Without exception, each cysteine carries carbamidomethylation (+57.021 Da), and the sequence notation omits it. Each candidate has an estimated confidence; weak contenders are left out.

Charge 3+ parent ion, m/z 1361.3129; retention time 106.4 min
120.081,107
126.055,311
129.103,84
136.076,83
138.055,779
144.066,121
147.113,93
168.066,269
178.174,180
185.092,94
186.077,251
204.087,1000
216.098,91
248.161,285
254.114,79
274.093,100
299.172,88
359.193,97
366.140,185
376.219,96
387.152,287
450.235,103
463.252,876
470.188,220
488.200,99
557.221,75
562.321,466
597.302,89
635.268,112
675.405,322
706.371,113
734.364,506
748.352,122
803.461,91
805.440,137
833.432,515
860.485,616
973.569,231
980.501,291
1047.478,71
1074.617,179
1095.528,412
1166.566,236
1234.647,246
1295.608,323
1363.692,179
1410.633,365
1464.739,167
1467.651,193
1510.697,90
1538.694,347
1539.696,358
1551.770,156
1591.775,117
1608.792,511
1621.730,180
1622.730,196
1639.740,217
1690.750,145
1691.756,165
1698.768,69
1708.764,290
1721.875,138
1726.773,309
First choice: [Gln->pyro-Glu]-QPLQFHVFDAEDGATSPSSDTFLGSTECTLGQIVSQTK
ID confidence: secure, 99%
Not ruled out: none in contention
Chemical formula: C177H269N45O64S
Monoisotopic mass: 4080.8899 Da
Explained intensity: 73%
Cleavages seen: 29 of 37
Precursor neutral mass: 4080.917 Da
Identified fragments: y1 147.113, y2 248.161, y3 376.219, y4 463.252, y5 562.321, y6 675.405, y7 803.461, y8 860.485, y9 973.569, y10 1074.617, y11 1234.647, y12 1363.692, y13 1464.739, y14 1551.770, y15 1608.792, y16 1721.875, b4 450.235, b5 597.302, b6 734.364, b7 833.432, b8 980.501, b9 1095.528, b10 1166.566, b11 1295.608, b12 1410.633, b13 1467.651, b14 1538.694, b15 1639.740, b16 1726.773, y1-H2O 129.103, y3-NH3 359.193, y15-NH3 1591.775, b15-H2O 1621.730, b16-H2O 1708.764, a6 706.371, a7 805.440, a14 1510.697, a16 1698.768, int. SP 185.092, int. SQ 216.098, int. LGQ 299.172, int. PSSD 387.152, int. PSSDT 488.200, int. PSSDTF 635.268, immonium F 120.081, b14 iso1 1539.696, b15-H2O iso1 1622.730

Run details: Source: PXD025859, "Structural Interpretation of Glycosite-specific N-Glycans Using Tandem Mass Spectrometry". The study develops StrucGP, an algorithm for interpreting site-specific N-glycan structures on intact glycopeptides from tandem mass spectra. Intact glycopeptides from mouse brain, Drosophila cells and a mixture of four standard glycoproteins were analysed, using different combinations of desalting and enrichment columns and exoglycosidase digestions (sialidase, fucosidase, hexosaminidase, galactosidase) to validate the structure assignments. The sample: organism: Mus musculus; material: brain; treatment: untreated; extract: MAX glycopeptide enrichment. enzyme=trypsin. Instrument = Orbitrap Fusion Lumos; fragmentation = HCD.